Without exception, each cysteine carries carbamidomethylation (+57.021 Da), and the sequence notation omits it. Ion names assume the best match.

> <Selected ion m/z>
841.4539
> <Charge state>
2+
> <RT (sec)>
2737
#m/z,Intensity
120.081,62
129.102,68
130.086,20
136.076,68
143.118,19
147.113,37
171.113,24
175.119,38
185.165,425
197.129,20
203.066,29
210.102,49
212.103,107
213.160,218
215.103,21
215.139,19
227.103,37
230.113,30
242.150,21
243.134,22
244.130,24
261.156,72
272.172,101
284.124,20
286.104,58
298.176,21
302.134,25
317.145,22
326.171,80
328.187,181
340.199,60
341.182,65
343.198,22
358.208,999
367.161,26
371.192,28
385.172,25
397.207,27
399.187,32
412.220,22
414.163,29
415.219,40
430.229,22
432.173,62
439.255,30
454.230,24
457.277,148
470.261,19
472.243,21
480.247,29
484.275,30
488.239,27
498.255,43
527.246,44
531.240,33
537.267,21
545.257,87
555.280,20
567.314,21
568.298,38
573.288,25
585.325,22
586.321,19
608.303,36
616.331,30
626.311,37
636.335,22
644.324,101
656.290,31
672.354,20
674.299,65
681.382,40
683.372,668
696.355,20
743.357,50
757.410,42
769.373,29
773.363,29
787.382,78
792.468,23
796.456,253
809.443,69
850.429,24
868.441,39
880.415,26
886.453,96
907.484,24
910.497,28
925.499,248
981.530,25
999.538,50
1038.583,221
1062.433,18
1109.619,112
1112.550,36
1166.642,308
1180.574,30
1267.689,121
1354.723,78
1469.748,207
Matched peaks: {"y1-H2O": 129.102, "y1-NH3": 130.086, "y1": 147.113, "a2": 185.165, "int VP": 197.129, "int DS": 203.066, "int PN": 212.103, "b2": 213.160, "int VD": 215.103, "int LE-CO": 215.139, "int PE": 227.103, "int TGA": 230.113, "int GAL": 242.150, "int LE": 243.134, "y2-NH3": 244.130, "y2": 261.156, "int VDS-H2O": 284.124, "int VDS": 302.134, "int STGA": 317.145, "int PEV": 326.171, "b3": 328.187, "y3-H2O": 340.199, "y3-NH3": 341.182, "int TGAL": 343.198, "y3": 358.208, "int GALE": 371.192, "b4-H2O": 397.207, "b4": 415.219, "int LPEV": 439.255, "y4": 457.277, "b5-H2O": 498.255, "int PEVPN": 537.267, "b6-H2O": 555.280, "b6": 573.288, "y5": 586.321, "a7": 616.331, "b7-H2O": 626.311, "b7": 644.324, "y6": 683.372, "b8": 757.410, "y7": 796.456, "b9-H2O": 868.441, "b9": 886.453, "y8-H2O": 907.484, "y8": 925.499, "b10-H2O": 981.530, "b10": 999.538, "y9": 1038.583, "y10": 1109.619, "y11": 1166.642, "y12": 1267.689, "y13": 1354.723, "y14": 1469.748}
Rank 1: IVDSTGALELPEVPNK
Est. probability: 99%
Modifications: none
Mass error: -0.1 ppm
Organism: Cupriavidus necator
Precursor neutral mass: 1680.893 Da
Residues whose order the peaks leave open: I1-V2

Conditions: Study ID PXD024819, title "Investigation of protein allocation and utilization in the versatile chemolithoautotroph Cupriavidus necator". The sample was taken from Cupriavidus necator H16. Conditions of this sample: strain: H16 (DSM 428); genome: GCA_000009285.2; material: whole cells; setting: chemostat steady state; medium: minimal medium, ammonium limitation (fructose carbon source); dilution rate: 0.20 per hour. The sample was digested using trypsin. Instrument: Q Exactive HF, HCD.